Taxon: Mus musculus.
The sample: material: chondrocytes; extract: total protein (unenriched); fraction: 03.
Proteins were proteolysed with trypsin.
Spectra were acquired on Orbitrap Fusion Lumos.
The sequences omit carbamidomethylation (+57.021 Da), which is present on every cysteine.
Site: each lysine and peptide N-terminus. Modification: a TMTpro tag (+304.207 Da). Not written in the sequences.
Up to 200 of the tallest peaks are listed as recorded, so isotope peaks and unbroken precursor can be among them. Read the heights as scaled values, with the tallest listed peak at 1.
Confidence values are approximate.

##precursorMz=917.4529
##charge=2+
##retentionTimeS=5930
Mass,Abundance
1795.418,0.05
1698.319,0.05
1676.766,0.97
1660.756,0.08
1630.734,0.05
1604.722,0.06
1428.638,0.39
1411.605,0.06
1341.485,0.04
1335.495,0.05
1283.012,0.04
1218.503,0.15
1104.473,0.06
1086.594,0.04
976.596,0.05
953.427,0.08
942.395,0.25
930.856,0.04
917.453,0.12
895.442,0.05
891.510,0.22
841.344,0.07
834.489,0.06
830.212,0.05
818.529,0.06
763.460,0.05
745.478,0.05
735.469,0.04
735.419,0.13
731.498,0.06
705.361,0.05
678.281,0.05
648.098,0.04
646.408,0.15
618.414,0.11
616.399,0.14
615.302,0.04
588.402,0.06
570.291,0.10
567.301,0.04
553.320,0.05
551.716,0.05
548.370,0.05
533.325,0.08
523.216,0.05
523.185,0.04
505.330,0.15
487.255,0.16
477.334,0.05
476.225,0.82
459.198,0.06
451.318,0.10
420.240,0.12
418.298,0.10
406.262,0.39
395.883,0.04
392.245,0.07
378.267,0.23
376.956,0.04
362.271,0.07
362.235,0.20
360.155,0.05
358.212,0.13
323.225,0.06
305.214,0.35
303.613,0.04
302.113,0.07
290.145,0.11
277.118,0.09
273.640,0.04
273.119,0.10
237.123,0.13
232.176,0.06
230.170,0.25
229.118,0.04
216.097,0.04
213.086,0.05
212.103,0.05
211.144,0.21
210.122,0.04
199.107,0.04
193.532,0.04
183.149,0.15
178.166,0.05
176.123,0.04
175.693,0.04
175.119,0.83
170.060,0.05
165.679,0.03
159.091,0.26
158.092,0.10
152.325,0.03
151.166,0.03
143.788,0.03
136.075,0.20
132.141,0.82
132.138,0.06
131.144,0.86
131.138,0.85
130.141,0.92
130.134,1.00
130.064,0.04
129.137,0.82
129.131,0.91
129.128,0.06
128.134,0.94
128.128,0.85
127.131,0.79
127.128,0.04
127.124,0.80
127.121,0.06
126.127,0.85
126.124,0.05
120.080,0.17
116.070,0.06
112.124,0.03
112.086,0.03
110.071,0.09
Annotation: 175.119 is y1 +R | 290.145 is y2 +D | 476.225 is y3 +W | 678.281 is y5 +SD | 841.344 is y6 +Y | 942.395 is y7 +T | 1218.503 is y9 +FE | 1428.638 is y11 +PL | 406.262 is b1 +T | 616.399 is b3 +PL | 763.460 is b4 +F | 158.092 is y1-NH3 | 273.119 is y2-NH3 | 459.198 is y3-NH3 | 1411.605 is y11-NH3 | 378.267 is a1 | 588.402 is a3 | 735.469 is a4 | 917.453 is precursor^2 | 358.212 is int(PLF) | 487.255 is int(PLFE) | 112.086 is immonium R-NH3 | 120.080 is immonium F | 136.075 is immonium Y | 159.091 is immonium W | 305.214 is tag ion | 126.124 is tag reporter | 126.127 is tag reporter | 127.121 is tag reporter | 127.124 is tag reporter | 127.128 is tag reporter | 127.131 is tag reporter | 128.128 is tag reporter | 128.134 is tag reporter | 129.128 is tag reporter | 129.131 is tag reporter | 129.137 is tag reporter | 130.134 is tag reporter | 130.141 is tag reporter | 131.138 is tag reporter | 131.144 is tag reporter | 132.138 is tag reporter | 132.141 is tag reporter | 176.123 is y1 isotope
Peptide: TPLFETYSDWDR
Conf.: 0.99
Calculated monoisotopic mass: 1832.8906 Da
Bond coverage: 9 of 11
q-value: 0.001
Organism: Mus musculus
Residues whose order the peaks leave open: P2-L3, S8-D9